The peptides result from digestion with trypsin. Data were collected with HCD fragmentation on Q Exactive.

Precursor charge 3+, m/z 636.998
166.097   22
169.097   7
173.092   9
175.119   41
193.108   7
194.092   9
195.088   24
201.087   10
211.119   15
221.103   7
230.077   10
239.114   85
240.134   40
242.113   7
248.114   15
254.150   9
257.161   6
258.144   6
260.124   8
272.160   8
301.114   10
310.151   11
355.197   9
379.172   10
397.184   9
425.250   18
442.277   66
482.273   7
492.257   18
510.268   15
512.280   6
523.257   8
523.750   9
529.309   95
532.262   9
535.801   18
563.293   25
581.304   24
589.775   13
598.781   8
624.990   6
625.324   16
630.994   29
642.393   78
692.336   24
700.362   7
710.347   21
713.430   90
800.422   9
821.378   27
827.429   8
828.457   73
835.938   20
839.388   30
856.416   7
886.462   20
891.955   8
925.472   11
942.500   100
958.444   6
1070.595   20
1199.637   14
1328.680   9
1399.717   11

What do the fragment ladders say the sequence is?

Neutral mass 1907.972 Da (precursor m/z 636.998, 3+).

From a start of water plus a proton (19.018), the y ions read from the C-terminal end:
y1 175.119: +156.101 = R
y 442.277: +267.158 = an unassigned stretch
y 529.309: +87.032 = S
y 642.393: +113.084 = L/I
y 713.430: +71.037 = A
y 828.457: +115.027 = D
y 942.500: +114.043 = N
y 1070.595: +128.095 = K
y 1199.637: +129.042 = E
y 1328.680: +129.043 = E
y 1399.717: +71.037 = A
How far from the last y ion to MH+? 509.26 = an unassigned stretch

b ladder, read from the N-terminal end, beginning with a proton (1.007):
b2 239.114: +238.107 = possibly H + T
b3 310.151: +71.037 = A
b4 397.184: +87.033 = S
b5 510.268: +113.084 = L/I
b6 581.304: +71.036 = A
b7 710.347: +129.043 = E
b8 839.388: +129.041 = E

That gives (238.107 Da)ASLAEEKNDALS(267.158 Da)R; these steps do not settle the rest. Any L could be I.

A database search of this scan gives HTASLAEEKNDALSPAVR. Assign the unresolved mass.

Gap 238.107 -> HT (238.107)
Gap 267.158 -> PAV (267.158)
Its calculated mass is 1907.970 Da, and the precursor gives 1907.972.

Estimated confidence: 99%
Interpreted peaks: 169.097 (internal PA), 173.092 (internal TA), 175.119 (y1), 201.087 (internal AE), 211.119 (a2), 221.103 (b2-H2O), 230.077 (internal ND), 239.114 (b2), 240.134 (internal EK-H2O), 242.113 (internal TAS-H2O), 254.150 (internal ASL-H2O), 257.161 (y2-NH3), 258.144 (internal EK), 260.124 (internal TAS), 272.160 (internal ASL), 301.114 (internal NDA), 310.151 (b3), 355.197 (internal SPAV), 379.172 (b4-H2O), 397.184 (b4), 425.250 (y4-NH3), 442.277 (y4), 482.273 (a5), 492.257 (b5-H2O), 510.268 (b5), 512.280 (y5-NH3), 529.309 (y5), 532.262 (b10-H2O(2+)), 535.801 (y10(2+)), 563.293 (b6-H2O), 581.304 (b6), 589.775 (b11-H2O(2+)), 598.781 (b11(2+)), 630.994 (precursor-H2O(3+)), 642.393 (y6), 692.336 (b7-H2O), 700.362 (y13(2+)), 710.347 (b7), 713.430 (y7), 800.422 (y15(2+)), 821.378 (b8-H2O), 827.429 (y16-NH3(2+)), 828.457 (y8), 835.938 (y16(2+)), 839.388 (b8), 886.462 (y17(2+)), 925.472 (y9-NH3), 942.500 (y9), 1070.595 (y10), 1199.637 (y11), 1328.680 (y12), 1399.717 (y13)